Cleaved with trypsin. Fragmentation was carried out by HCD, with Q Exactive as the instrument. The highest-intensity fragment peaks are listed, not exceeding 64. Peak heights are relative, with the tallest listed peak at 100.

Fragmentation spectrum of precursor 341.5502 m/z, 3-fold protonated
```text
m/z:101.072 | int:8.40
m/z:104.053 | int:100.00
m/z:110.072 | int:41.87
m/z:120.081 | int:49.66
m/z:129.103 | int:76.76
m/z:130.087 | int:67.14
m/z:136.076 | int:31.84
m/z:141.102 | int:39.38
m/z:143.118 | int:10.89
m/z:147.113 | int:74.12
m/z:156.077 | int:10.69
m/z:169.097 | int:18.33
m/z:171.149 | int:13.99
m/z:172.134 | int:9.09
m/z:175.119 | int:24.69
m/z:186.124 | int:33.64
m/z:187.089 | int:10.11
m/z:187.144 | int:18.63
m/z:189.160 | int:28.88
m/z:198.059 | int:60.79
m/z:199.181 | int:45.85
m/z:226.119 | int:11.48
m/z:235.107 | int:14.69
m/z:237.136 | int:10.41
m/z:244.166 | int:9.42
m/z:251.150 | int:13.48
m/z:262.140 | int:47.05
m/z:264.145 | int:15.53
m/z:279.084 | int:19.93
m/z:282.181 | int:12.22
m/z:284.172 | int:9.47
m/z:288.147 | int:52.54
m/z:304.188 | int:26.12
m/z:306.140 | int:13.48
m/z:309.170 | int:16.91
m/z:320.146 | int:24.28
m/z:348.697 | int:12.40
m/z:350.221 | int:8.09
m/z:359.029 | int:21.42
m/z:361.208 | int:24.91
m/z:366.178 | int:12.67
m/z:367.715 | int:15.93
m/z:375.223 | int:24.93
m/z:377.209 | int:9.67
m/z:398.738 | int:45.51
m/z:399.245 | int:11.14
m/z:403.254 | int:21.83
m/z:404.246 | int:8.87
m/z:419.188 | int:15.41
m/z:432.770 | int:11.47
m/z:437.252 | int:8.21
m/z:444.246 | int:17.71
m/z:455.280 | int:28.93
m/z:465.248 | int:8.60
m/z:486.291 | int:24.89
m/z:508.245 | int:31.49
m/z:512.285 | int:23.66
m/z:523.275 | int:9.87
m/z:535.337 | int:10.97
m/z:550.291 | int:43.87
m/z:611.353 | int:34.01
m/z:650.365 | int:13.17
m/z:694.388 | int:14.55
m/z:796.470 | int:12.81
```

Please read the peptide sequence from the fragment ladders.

For the precursor at m/z 341.5502 in charge state 3+, the neutral mass is 1021.629 Da.

Take water plus a proton (19.018) as the start and read the y series from the C-terminus:
y1 147.113: +128.095 = K
y2 262.140: +115.027 = D
y3 375.223: +113.083 = L/I
y4 512.285: +137.062 = H
y5 611.353: +99.068 = V
y6 796.470: +185.117 = K(+57.02)
From the end of the y ladder to the whole peptide (MH+): 226.17 = a gap consistent with L/I + L/I

The steps fix [226.17]K[+57.0215]VHLDK, where a mass stands for residues that they leave open. Each L may be isoleucine.

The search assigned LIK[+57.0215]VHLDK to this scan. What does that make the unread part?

226.17: LI, 226.168 by calculation
Whole peptide: calculated 1021.628 Da, measured 1021.629.

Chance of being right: 0.90
Peak assignments: {"129.103": "y1-H2O", "147.113": "y1", "130.087": "y1-NH3", "262.140": "y2", "199.181": "a2", "398.738": "y6 2+", "110.072": "immonium H", "611.353": "y5", "455.280": "y7 2+", "375.223": "y3", "512.285": "y4", "796.470": "y6", "366.178": "HLD internal", "535.337": "IK[+57.0215]VH internal", "465.248": "VHLD internal", "350.221": "VHL internal"}